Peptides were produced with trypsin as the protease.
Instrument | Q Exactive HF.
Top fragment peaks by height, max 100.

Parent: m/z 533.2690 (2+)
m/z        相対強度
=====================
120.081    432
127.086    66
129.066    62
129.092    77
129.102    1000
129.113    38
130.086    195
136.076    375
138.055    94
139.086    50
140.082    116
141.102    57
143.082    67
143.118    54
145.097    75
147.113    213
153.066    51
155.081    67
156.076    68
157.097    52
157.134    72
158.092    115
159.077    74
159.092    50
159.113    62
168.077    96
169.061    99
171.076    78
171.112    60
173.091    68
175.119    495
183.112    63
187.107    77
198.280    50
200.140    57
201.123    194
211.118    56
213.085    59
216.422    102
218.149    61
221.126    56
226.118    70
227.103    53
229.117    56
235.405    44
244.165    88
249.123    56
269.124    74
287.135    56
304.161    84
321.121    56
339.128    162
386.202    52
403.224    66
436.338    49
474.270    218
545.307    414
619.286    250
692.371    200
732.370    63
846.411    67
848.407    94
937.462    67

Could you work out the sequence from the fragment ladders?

The precursor, m/z 533.2690 with charge state 2+, has neutral mass 1064.523 Da.

y series from the C-terminal end, starting value H2O + H+ (19.018):
y1 175.119: +156.101 = R
y2 304.161: +129.042 = E
y3 403.224: +99.063 = V
y4 474.270: +71.046 = A
y5 545.307: +71.037 = A
y6 692.371: +147.064 = F
y 937.462: +245.091 = a mass that would fit M + N
MH+ - last y ion: 128.07 = Q

Combined: Q[245.091 Da]FAAVER. These steps give only the mass of each gap.

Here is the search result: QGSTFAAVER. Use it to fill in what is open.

The gap of 245.091 is GST, calculated 245.101.
Its calculated mass is 1064.525 Da, and the precursor gives 1064.523.

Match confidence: confident, 99%
Annotation: 120.081 (imm F), 129.113 (imm R), 158.092 (a2), 168.077 (b2-H2O), 169.061 (b2-NH3), 175.119 (y1), 287.135 (y2-NH3), 304.161 (y2), 386.202 (y3-NH3), 403.224 (y3), 474.270 (y4), 545.307 (y5), 692.371 (y6), 937.462 (y9)